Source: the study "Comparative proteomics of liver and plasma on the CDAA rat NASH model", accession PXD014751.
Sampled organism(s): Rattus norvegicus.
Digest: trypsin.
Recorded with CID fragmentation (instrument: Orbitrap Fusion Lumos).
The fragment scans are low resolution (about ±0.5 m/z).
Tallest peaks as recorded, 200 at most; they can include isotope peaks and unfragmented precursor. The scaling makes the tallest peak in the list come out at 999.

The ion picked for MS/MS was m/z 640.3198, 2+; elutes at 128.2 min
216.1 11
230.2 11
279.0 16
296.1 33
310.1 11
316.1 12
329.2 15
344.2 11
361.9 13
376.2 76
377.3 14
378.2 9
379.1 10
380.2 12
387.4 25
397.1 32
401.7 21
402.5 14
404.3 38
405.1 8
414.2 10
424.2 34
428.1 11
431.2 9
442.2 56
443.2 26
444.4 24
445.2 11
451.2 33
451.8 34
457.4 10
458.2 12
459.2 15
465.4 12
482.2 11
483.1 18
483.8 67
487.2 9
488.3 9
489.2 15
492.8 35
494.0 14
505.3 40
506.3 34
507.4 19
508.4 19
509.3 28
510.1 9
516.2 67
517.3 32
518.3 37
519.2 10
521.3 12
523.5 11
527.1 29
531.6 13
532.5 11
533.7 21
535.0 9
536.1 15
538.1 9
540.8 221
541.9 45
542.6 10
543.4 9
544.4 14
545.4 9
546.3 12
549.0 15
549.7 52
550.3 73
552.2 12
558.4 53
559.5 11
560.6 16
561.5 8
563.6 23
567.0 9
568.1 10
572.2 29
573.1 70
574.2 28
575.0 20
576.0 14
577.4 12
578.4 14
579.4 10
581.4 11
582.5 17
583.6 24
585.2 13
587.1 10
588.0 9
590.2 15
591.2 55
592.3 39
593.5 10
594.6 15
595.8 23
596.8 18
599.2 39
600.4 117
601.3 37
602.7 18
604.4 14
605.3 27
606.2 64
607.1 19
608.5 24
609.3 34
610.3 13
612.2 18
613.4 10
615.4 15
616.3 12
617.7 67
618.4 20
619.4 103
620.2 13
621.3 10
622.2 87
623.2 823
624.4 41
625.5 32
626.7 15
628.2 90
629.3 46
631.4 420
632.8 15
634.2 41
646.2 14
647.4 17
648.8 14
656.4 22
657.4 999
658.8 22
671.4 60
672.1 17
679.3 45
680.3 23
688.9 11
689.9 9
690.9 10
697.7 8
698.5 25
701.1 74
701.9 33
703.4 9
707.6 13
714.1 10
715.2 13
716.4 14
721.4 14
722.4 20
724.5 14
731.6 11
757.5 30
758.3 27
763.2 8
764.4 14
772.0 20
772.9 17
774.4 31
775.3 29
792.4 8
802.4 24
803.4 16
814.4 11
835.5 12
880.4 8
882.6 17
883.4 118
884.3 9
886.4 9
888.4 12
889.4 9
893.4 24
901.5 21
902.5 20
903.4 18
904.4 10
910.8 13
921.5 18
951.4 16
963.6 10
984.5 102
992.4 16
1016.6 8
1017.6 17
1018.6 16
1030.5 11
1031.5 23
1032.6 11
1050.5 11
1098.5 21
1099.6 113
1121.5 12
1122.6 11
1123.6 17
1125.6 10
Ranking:
#1 [+229.1629]-VGGDVPETNY 99%
Modified residues: a TMT 6/10/11-plex tag on the N-terminus
Molecular formula: C53[13C]4H87N12[15N]O20
Matched intensity: 40%
Bonds covered: 5 of 9
Protein: Serine/threonine-protein phosphatase 4 catalytic subunit (Ppp4c, Q5BJ92)
Residues: 68-77
Peak identities: 296.1 y2, 397.1 y3, 623.2 y5, 722.4 y6, 558.4 b4, 657.4 b5, 883.4 b7, 984.5 b8, 1098.5 b9, 509.3 y4-17, 605.3 y5-18, 606.2 y5-17, 631.4 parent-18^2+, 559.5 b4 13C, 607.1 y5-17 13C, 624.4 y5 13C, 884.3 b7 13C